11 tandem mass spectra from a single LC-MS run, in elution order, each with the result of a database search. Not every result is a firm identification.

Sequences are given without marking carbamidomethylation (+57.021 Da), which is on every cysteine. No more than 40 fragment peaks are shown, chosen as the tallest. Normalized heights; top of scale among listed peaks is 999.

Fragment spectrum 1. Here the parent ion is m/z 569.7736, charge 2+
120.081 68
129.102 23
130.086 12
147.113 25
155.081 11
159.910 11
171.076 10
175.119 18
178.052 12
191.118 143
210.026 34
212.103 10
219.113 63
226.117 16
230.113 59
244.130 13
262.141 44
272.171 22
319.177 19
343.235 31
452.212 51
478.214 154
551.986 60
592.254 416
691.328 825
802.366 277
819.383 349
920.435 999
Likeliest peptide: AFTQVNSEDK - 99%
Fragment ions:
120.081 68 immonium F
129.102 23 y1-H2O
130.086 12 y1-NH3
147.113 25 y1
155.081 11 unassigned
159.910 11 unassigned
171.076 10 unassigned
175.119 18 unassigned
178.052 12 unassigned
191.118 143 a2
210.026 34 unassigned
212.103 10 int. TQ-H2O
219.113 63 b2
226.117 16 unassigned
230.113 59 int. TQ
244.130 13 y2-H2O
262.141 44 y2
272.171 22 unassigned
319.177 19 unassigned
343.235 31 unassigned
452.212 51 y8-NH3(2+)
478.214 154 y4
551.986 60 unassigned
592.254 416 y5
691.328 825 y6
802.366 277 y7-NH3
819.383 349 y7
920.435 999 y8

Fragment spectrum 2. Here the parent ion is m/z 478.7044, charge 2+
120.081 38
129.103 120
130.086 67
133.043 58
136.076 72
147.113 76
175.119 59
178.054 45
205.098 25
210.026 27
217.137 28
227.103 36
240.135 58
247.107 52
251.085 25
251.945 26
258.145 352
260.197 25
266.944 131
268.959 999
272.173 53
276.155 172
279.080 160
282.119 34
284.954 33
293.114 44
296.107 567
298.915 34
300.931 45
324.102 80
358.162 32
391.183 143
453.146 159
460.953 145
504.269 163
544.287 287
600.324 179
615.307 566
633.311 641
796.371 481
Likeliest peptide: CYELDEK - 99%
Fragment ions:
120.081 38 unassigned
129.103 120 y1-H2O
130.086 67 y1-NH3
133.043 58 a1
136.076 72 immonium Y
147.113 76 y1
175.119 59 unassigned
178.054 45 unassigned
205.098 25 unassigned
210.026 27 unassigned
217.137 28 unassigned
227.103 36 unassigned
240.135 58 unassigned
247.107 52 unassigned
251.085 25 unassigned
251.945 26 unassigned
258.145 352 y2-H2O
260.197 25 unassigned
266.944 131 unassigned
268.959 999 unassigned
272.173 53 unassigned
276.155 172 y2
279.080 160 unassigned
282.119 34 unassigned
284.954 33 unassigned
293.114 44 int. YE
296.107 567 a2
298.915 34 unassigned
300.931 45 unassigned
324.102 80 b2
358.162 32 int. ELD
391.183 143 y3
453.146 159 b3
460.953 145 unassigned
504.269 163 y4
544.287 287 unassigned
600.324 179 unassigned
615.307 566 y5-H2O
633.311 641 y5
796.371 481 y6

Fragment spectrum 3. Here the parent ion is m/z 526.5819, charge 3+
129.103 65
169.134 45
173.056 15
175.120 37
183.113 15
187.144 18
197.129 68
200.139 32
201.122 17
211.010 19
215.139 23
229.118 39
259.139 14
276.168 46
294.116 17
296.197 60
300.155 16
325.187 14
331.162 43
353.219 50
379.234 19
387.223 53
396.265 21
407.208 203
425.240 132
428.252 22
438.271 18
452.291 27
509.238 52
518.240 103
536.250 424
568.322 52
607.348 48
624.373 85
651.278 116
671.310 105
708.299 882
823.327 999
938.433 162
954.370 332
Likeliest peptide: AKPVVEMDGDEMTR - 98%
Fragment ions:
129.103 65 unassigned
169.134 45 int. PV-CO
173.056 15 int. DG
175.120 37 y1
183.113 15 b2-NH3
187.144 18 unassigned
197.129 68 int. PV
200.139 32 b2
201.122 17 int. VE-CO
211.010 19 unassigned
215.139 23 unassigned
229.118 39 int. VE
259.139 14 y2-NH3
276.168 46 y2
294.116 17 unassigned
296.197 60 int. PVV
300.155 16 unassigned
325.187 14 unassigned
331.162 43 unassigned
353.219 50 unassigned
379.234 19 b4-NH3
387.223 53 unassigned
396.265 21 b4
407.208 203 y3
425.240 132 int. PVVE
428.252 22 unassigned
438.271 18 unassigned
452.291 27 unassigned
509.238 52 unassigned
518.240 103 y4-H2O
536.250 424 y4
568.322 52 unassigned
607.348 48 b6-NH3
624.373 85 b6
651.278 116 y5
671.310 105 int. PVVEMD
708.299 882 y6
823.327 999 y7
938.433 162 unassigned
954.370 332 y8

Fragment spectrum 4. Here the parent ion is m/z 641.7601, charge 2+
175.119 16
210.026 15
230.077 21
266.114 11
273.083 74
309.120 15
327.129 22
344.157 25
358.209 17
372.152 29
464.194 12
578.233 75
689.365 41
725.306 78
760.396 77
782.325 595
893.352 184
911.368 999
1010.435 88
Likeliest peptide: (+43.01)-DNVEGFNCER - 85%
Fragment ions:
175.119 16 y1
210.026 15 unassigned
230.077 21 unassigned
266.114 11 unassigned
273.083 74 b2
309.120 15 unassigned
327.129 22 unassigned
344.157 25 a3
358.209 17 unassigned
372.152 29 b3
464.194 12 y3
578.233 75 y4
689.365 41 unassigned
725.306 78 y5
760.396 77 unassigned
782.325 595 y6
893.352 184 y7-H2O
911.368 999 y7
1010.435 88 y8

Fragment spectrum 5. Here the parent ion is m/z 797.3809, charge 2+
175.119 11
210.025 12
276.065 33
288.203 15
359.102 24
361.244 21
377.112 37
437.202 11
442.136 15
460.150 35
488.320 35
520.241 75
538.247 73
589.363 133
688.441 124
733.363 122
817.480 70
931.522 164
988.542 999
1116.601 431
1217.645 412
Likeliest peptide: CN(+0.98)TTQGNEVTSILR - 90%
Fragment ions:
175.119 11 y1
210.025 12 unassigned
276.065 33 b2
288.203 15 y2
359.102 24 b3-H2O
361.244 21 unassigned
377.112 37 b3
437.202 11 unassigned
442.136 15 unassigned
460.150 35 b4-H2O
488.320 35 y4
520.241 75 unassigned
538.247 73 unassigned
589.363 133 y5
688.441 124 y6
733.363 122 unassigned
817.480 70 y7
931.522 164 y8
988.542 999 y9
1116.601 431 y10
1217.645 412 y11

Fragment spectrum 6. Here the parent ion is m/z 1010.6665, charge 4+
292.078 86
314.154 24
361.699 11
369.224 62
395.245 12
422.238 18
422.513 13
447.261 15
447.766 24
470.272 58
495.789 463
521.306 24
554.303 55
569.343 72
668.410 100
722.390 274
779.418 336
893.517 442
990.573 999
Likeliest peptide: MCIP(+15.99)ASFHCDEESDCPDRSDEFGCMPPQVVTPPR - 20% or MCIPASFHCDEESDCP(+15.99)DRSDEFGCMPPQVVTPPR - 20% or MCIPASFHCDEESDCPDRSDEFGCM(+15.99)PPQVVTPPR - 15%
Too few site-determining ions to place the modification firmly.
Fragment ions (top candidate):
292.078 86 b2
314.154 24 unassigned
361.699 11 unassigned
369.224 62 y3
395.245 12 unassigned
422.238 18 int. PPQV
422.513 13 unassigned
447.261 15 y8(2+)
447.766 24 unassigned
470.272 58 y4
495.789 463 y9(2+)
521.306 24 int. PPQVV
554.303 55 unassigned
569.343 72 y5
668.410 100 y6
722.390 274 unassigned
779.418 336 unassigned
893.517 442 y8
990.573 999 y9

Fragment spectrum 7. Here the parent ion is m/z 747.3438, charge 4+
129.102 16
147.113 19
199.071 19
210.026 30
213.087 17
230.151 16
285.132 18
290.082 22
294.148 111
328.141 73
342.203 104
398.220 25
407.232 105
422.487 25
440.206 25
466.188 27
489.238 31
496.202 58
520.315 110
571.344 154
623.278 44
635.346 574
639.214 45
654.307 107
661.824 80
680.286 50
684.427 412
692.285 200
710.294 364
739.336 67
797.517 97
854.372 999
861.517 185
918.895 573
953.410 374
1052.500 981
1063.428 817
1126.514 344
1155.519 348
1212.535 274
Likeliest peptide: GPEGPQGPP(+15.99)GHQGPP(+15.99)GP(+15.99)DECEILDIIM(+15.99)K - 20% or GPEGPQGPP(+15.99)GHQGP(+15.99)P(+15.99)GPDECEILDIIM(+15.99)K - 15%
Too few site-determining ions to place the modification firmly.
Fragment ions (top candidate):
129.102 16 y1-H2O
147.113 19 y1
199.071 19 unassigned
210.026 30 unassigned
213.087 17 unassigned
230.151 16 y2-CH4SO
285.132 18 unassigned
290.082 22 int. EC
294.148 111 y2
328.141 73 unassigned
342.203 104 int. ILD
398.220 25 unassigned
407.232 105 y3
422.487 25 unassigned
440.206 25 unassigned
466.188 27 unassigned
489.238 31 int. DIIM(+15.99)
496.202 58 int. PP(+15.99)GP(+15.99)D
520.315 110 y4
571.344 154 y5-CH4SO
623.278 44 b7
635.346 574 y5
639.214 45 unassigned
654.307 107 unassigned
661.824 80 unassigned
680.286 50 unassigned
684.427 412 y6-CH4SO
692.285 200 unassigned
710.294 364 unassigned
739.336 67 unassigned
797.517 97 y7-CH4SO
854.372 999 b18(2+)
861.517 185 y7
918.895 573 b19(2+)
953.410 374 unassigned
1052.500 981 unassigned
1063.428 817 b21(2+)
1126.514 344 unassigned
1155.519 348 b12
1212.535 274 b13

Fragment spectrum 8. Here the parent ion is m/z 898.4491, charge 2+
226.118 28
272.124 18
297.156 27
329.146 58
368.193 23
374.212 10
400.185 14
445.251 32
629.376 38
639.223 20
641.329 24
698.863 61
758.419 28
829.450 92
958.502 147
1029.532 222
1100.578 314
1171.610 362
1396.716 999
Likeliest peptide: (+43.01)-DLGAPQAAAEAELAAAQR - 80%
Fragment ions:
226.118 28 int. PQ
272.124 18 b2
297.156 27 int. APQ
329.146 58 b3
368.193 23 int. APQA
374.212 10 y3
400.185 14 b4
445.251 32 y4
629.376 38 y6
639.223 20 unassigned
641.329 24 y13-H2O(2+)
698.863 61 y14(2+)
758.419 28 y7
829.450 92 y8
958.502 147 y9
1029.532 222 y10
1100.578 314 y11
1171.610 362 y12
1396.716 999 y14

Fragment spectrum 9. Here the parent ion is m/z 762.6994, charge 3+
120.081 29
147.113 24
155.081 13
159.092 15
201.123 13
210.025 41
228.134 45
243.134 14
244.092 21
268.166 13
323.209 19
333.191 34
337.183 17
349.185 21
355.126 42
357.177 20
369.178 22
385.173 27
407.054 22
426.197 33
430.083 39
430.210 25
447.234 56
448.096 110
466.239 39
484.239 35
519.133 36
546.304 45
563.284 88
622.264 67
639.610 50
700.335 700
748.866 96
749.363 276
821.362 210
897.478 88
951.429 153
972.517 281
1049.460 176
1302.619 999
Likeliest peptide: LNEASFQPPPGVN(+0.98)ICDVNWK - 95%
Fragment ions:
120.081 29 immonium F
147.113 24 y1
155.081 13 int. PG
159.092 15 immonium W
201.123 13 unassigned
210.025 41 unassigned
228.134 45 b2
243.134 14 unassigned
244.092 21 int. NE
268.166 13 unassigned
323.209 19 unassigned
333.191 34 y2
337.183 17 unassigned
349.185 21 int. PPPG
355.126 42 unassigned
357.177 20 b3
369.178 22 int. PGVN(+0.98)
385.173 27 unassigned
407.054 22 unassigned
426.197 33 unassigned
430.083 39 unassigned
430.210 25 y3-NH3
447.234 56 y3
448.096 110 unassigned
466.239 39 unassigned
484.239 35 unassigned
519.133 36 unassigned
546.304 45 y4
563.284 88 int. PPPGVN(+0.98)
622.264 67 unassigned
639.610 50 unassigned
700.335 700 y12(2+)
748.866 96 y13(2+)
749.363 276 unassigned
821.362 210 y6
897.478 88 unassigned
951.429 153 unassigned
972.517 281 unassigned
1049.460 176 unassigned
1302.619 999 y11

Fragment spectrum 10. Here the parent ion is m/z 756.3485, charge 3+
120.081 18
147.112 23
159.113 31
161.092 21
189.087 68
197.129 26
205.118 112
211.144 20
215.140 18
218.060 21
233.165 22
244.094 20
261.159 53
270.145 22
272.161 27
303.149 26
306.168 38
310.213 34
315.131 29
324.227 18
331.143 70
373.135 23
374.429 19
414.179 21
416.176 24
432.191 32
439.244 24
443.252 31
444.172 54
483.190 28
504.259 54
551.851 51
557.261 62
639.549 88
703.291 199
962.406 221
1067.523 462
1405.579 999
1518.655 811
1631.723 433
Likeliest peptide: ADQELMTYSHDNIICGITSV - 90%
Fragment ions:
120.081 18 unassigned
147.112 23 unassigned
159.113 31 unassigned
161.092 21 int. TS-CO
189.087 68 int. TS
197.129 26 int. IT-H2O
205.118 112 y2
211.144 20 unassigned
215.140 18 int. IT
218.060 21 int. CG
233.165 22 unassigned
244.094 20 int. DQ
261.159 53 unassigned
270.145 22 unassigned
272.161 27 int. GIT
303.149 26 unassigned
306.168 38 y3
310.213 34 unassigned
315.131 29 b3
324.227 18 unassigned
331.143 70 int. ICG
373.135 23 int. DQE
374.429 19 unassigned
414.179 21 unassigned
416.176 24 a4
432.191 32 int. CGIT
439.244 24 unassigned
443.252 31 unassigned
444.172 54 b4
483.190 28 int. MTYS
504.259 54 unassigned
551.851 51 unassigned
557.261 62 b5
639.549 88 unassigned
703.291 199 b12(2+)
962.406 221 unassigned
1067.523 462 unassigned
1405.579 999 b12
1518.655 811 b13
1631.723 433 b14

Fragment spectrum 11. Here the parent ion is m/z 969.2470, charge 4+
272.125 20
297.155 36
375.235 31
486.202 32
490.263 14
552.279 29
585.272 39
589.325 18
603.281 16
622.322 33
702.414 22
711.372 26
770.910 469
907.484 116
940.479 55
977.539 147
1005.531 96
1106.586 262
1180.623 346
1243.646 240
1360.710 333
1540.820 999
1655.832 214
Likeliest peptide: GVN(+0.98)VTMPAQPGTPPLSSTQLQIDPSLHEFQLVDLSR - 85%
Fragment ions:
272.125 20 b3
297.155 36 int. PAQ
375.235 31 y3
486.202 32 unassigned
490.263 14 y4
552.279 29 int. PAQPGT
585.272 39 b6-H2O
589.325 18 y5
603.281 16 b6
622.322 33 y10(2+)
702.414 22 y6
711.372 26 unassigned
770.910 469 y13(2+)
907.484 116 y24(3+)
940.479 55 y16-NH3(2+)
977.539 147 y8
1005.531 96 y17(2+)
1106.586 262 y9
1180.623 346 unassigned
1243.646 240 y10
1360.710 333 y24(2+)
1540.820 999 y13
1655.832 214 y14

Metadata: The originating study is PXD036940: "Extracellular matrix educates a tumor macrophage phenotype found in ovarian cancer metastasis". The sample under study is from Homo sapiens. The sample: clinical group: ovarian cancer metastasis; extract: ECM enrichment, urea solubilization, trypsin digest. Enzyme: trypsin. Measured on Q Exactive.